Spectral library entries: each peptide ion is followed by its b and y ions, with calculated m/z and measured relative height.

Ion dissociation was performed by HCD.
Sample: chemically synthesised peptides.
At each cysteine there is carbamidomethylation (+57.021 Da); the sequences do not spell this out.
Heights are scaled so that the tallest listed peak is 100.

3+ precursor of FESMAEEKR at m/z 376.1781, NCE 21
[175.119,3] y1
[216.632,2] y3(2+)
[277.118,17] b2
[303.214,5] y2
[316.672,7] y5(2+)
[364.150,2] b3
[382.192,8] y6(2+)
[425.708,100] y7(2+)
[432.257,5] y3
[490.229,44] y8(2+)
[561.299,8] y4
[632.336,23] y5
[763.377,2] y6

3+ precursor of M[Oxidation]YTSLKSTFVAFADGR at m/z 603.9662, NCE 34
[175.119,23] y1
[232.140,71] y2
[283.140,5] y5(2+)
[311.106,17] b2
[347.167,12] y3
[412.154,7] b3
[418.204,35] y4
[492.251,5] y9(2+)
[565.273,67] y5
[599.814,6] y11(2+)
[612.270,6] b5
[636.310,100] y6
[735.378,36] y7
[750.396,5] y14(2+)
[827.397,3] b7
[882.447,13] y8
[928.444,5] b8
[983.495,10] y9
[1070.526,19] y10
[1075.513,9] b9
[1198.621,4] y11

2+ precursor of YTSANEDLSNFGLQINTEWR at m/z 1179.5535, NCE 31
[175.119,27] y1
[265.118,12] b2
[352.150,4] b3
[361.198,55] y2
[423.187,2] b4
[490.241,19] y3
[537.230,6] b5
[591.289,28] y4
[666.273,6] b6
[705.331,76] y5
[781.300,10] b7
[818.416,59] y6
[894.384,2] b8
[946.474,65] y7
[981.416,2] b9
[1059.558,25] y8
[1116.580,100] y9
[1263.648,53] y10
[1377.691,42] y11
[1464.723,72] y12
[1577.807,24] y13
[1692.834,20] y14
[1821.877,8] y15
[1935.920,6] y16

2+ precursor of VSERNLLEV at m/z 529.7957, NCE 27
[118.086,18] y1
[187.108,4] b2
[247.129,16] y2
[350.193,13] b6(2+)
[360.213,3] y3
[406.735,10] b7(2+)
[471.256,14] b8(2+)
[472.251,3] b4
[586.294,4] b5
[699.378,49] b6
[743.441,2] y6
[812.462,100] b7
[872.484,7] y7
[941.505,48] b8
[959.516,12] y8

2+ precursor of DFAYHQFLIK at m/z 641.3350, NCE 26
[147.113,100] y1
[260.197,33] y2
[263.103,56] b2
[334.140,67] b3
[393.237,11] y6(2+)
[474.769,44] y7(2+)
[510.287,89] y8(2+)
[520.349,11] y4
[583.821,56] y9(2+)
[648.408,22] y5
[785.467,56] y6
[909.389,22] b7
[948.530,33] y7
[1019.567,33] y8
[1022.473,44] b8
[1135.557,33] b9

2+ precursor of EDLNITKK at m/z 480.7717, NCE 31
[147.113,54] y1
[245.077,54] b2
[275.208,44] y2
[302.195,8] y5(2+)
[358.161,6] b3
[358.737,36] y6(2+)
[376.255,100] y3
[416.250,17] y7(2+)
[472.204,7] b4
[489.340,71] y4
[585.288,3] b5
[603.382,97] y5
[716.466,48] y6
[814.430,9] b7
[831.493,18] y7

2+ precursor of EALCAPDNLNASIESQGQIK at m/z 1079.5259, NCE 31
[147.113,11] y1
[201.087,63] b2
[260.197,15] y2
[314.171,29] b3
[388.255,5] y3
[445.277,45] y4
[474.202,17] b4
[545.239,14] b5
[573.336,16] y5
[660.367,62] y6
[789.410,62] y7
[807.410,36] y15(2+)
[842.929,13] y16(2+)
[871.361,2] b8
[902.494,29] y8
[984.445,4] b9
[989.526,67] y9
[1060.563,45] y10
[1098.488,1] b10
[1169.526,5] b11
[1174.606,63] y11
[1287.690,20] y12
[1401.733,19] y13
[1516.760,10] y14
[1613.813,100] y15
[1684.850,17] y16
[1844.881,3] y17

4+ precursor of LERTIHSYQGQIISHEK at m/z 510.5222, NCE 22
[147.113,10] y1
[276.155,3] y2
[307.169,17] y5(2+)
[363.711,10] y6(2+)
[375.716,10] b6(2+)
[395.872,7] b10(3+)
[413.214,7] y3
[419.233,7] b7(2+)
[438.558,17] b11(3+)
[456.251,3] y8(2+)
[476.241,7] y12(3+)
[500.246,57] y4
[564.793,17] b9(2+)
[593.304,23] b10(2+)
[601.812,33] y10(2+)
[613.330,53] y5
[631.659,7] b16(3+)
[645.328,10] y11(2+)
[657.333,100] b11(2+)
[713.875,43] b12(2+)
[726.414,20] y6

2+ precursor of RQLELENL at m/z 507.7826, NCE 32
[132.102,23] y1
[246.145,20] y2
[264.150,3] b4(2+)
[285.167,6] b2
[398.251,17] b3
[527.294,100] b4
[640.378,82] b5
[769.420,93] b6
[883.463,42] b7